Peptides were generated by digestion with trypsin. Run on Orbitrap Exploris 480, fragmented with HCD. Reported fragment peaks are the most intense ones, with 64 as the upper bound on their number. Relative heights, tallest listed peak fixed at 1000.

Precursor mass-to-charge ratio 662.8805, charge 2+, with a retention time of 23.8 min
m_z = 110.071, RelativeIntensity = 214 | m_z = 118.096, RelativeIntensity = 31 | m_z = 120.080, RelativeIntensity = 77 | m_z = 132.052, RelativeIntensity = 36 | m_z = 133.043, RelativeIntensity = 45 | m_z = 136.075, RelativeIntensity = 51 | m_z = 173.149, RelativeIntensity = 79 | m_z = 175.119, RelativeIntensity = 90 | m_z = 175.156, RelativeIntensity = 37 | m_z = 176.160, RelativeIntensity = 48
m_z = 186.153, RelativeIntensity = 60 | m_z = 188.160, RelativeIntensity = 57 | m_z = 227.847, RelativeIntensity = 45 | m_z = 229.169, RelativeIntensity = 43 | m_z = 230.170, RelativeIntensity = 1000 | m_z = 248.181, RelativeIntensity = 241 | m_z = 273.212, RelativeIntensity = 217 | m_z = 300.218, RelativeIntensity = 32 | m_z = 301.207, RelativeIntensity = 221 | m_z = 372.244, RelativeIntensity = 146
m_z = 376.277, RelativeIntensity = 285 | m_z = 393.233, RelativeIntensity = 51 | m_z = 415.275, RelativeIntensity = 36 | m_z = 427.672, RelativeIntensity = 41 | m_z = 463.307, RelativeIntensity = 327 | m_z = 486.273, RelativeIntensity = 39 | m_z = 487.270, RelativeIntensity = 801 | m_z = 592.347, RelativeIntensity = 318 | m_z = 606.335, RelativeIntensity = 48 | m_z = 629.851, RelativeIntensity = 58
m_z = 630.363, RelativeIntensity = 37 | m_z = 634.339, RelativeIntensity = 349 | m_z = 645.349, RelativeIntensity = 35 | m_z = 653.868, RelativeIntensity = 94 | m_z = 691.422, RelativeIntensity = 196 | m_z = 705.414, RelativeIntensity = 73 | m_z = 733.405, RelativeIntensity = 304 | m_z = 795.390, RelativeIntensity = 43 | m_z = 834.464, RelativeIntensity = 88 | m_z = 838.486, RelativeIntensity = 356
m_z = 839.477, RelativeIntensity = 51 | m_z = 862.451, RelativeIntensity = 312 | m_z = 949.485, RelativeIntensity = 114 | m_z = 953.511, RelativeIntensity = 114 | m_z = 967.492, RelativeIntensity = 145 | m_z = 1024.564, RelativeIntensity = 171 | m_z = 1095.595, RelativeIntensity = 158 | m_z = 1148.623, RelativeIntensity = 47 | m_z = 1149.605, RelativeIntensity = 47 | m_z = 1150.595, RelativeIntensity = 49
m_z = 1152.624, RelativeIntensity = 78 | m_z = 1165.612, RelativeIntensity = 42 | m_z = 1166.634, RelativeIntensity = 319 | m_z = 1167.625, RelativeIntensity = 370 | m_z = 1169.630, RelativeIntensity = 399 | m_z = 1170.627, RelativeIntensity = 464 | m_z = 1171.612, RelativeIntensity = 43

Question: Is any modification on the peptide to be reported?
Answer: Yes, this peptide carries a TMT 6/10/11-plex tag on the N-terminus and a TMT 6/10/11-plex tag on K8.

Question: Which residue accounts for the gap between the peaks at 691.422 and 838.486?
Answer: The peaks are 147.064 apart, matching phenylalanine (F) with residue mass 147.068.

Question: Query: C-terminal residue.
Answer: K, lysine.

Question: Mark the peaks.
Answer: y1 = 376.277, y2 = 463.307, y3 = 592.347, y4 = 691.422, y5 = 838.486, y6 = 953.511, b1 = 301.207, b2 = 372.244, b3 = 487.270, b4 = 634.339, b5 = 733.405, b6 = 862.451, b7 = 949.485, a1 = 273.212, a5 = 705.414, p-H2O^2 = 653.868, imm. F = 120.080, intact tag = 230.170

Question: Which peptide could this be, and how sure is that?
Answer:
#1 (tmt)-AADFVESK(tmt) [99%]

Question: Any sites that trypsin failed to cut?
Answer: No.

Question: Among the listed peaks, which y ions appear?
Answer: y1, y2, y3, y4, y5 and y6.

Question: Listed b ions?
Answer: b1, b2, b3, b4, b5, b6 and b7.

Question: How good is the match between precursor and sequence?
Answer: Against the calculated m/z of 662.8793, the error is +1.8 ppm.